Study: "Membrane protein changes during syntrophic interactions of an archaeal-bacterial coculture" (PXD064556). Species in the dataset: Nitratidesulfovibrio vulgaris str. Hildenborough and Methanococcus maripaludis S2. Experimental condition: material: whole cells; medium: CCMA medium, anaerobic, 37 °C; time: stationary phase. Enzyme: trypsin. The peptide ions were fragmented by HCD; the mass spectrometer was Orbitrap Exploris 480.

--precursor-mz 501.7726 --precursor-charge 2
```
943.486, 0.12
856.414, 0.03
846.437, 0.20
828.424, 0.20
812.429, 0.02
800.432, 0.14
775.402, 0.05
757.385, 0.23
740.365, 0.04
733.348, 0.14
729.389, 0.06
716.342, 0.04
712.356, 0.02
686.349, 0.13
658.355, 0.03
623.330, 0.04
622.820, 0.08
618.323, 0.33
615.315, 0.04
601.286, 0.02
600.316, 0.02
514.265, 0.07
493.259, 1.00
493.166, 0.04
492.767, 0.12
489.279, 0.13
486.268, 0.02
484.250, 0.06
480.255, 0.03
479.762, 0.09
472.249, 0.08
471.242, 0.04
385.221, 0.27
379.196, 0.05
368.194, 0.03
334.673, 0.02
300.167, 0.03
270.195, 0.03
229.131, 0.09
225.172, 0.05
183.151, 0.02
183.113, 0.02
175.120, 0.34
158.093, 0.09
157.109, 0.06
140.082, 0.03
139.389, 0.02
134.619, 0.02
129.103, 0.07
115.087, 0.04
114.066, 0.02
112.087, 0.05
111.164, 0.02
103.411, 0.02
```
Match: RLDETAAAR [0.99]
Molecular formula: C40H71N15O15
Calculated mass: 1001.5254 Da
Error: +5.2 ppm
From protein: glycine dehydrogenase (aminomethyl-transferring) (gcvPB, Q72C60)
Precursor neutral mass: 1001.531 Da
Peak assignments:
| m/z | ion |
|---|---|
| 112.087 | imm(R-NH3) |
| 157.109 | y1-H2O |
| 158.093 | y1-NH3 |
| 175.120 | y1 |
| 229.131 | y2-NH3 |
| 270.195 | b2 |
| 300.167 | y3-NH3 |
| 334.673 | b6-H2O(2+) |
| 368.194 | b3-NH3 |
| 379.196 | b7(2+) |
| 385.221 | b3 |
| 472.249 | y5-NH3 |
| 486.268 | a4 |
| 489.279 | y5 |
| 492.767 | prec-H2O(2+) |
| 493.259 | prec-NH3(2+) |
| 514.265 | b4 |
| 600.316 | y6-H2O |
| 615.315 | b5 |
| 618.323 | y6 |
| 658.355 | a6 |
| 686.349 | b6 |
| 729.389 | a7 |
| 733.348 | y7 |
| 740.365 | b7-NH3 |
| 757.385 | b7 |
| 800.432 | a8 |
| 828.424 | b8 |
| 846.437 | y8 |